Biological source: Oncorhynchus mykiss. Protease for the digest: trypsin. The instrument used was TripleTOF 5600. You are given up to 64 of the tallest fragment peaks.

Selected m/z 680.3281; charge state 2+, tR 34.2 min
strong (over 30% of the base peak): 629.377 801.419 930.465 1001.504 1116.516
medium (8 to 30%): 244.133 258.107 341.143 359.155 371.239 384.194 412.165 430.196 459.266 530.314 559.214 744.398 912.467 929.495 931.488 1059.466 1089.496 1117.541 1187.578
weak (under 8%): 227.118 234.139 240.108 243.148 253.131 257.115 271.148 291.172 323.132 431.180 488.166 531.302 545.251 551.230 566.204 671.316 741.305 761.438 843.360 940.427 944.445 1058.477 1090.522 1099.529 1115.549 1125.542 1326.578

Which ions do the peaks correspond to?
459.266 y4, 530.314 y5 +A, 629.377 y6 +V, 744.398 y7 +D, 801.419 y8 +G, 930.465 y9 +E, 1001.504 y10 +A, 1116.516 y11 +D, 1187.578 y12 +A, 244.133 b3 +TAA, 359.155 b4 +D, 430.196 b5 +A, 912.467 y9-H2O, 341.143 b4-H2O, 671.316 prec-H2O++, 258.107 internal-AAD

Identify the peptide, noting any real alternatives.
TAADAEGDVAGLNR (0.99)

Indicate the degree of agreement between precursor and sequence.
That is an error of -0.7 ppm, since the calculated m/z is 680.3286.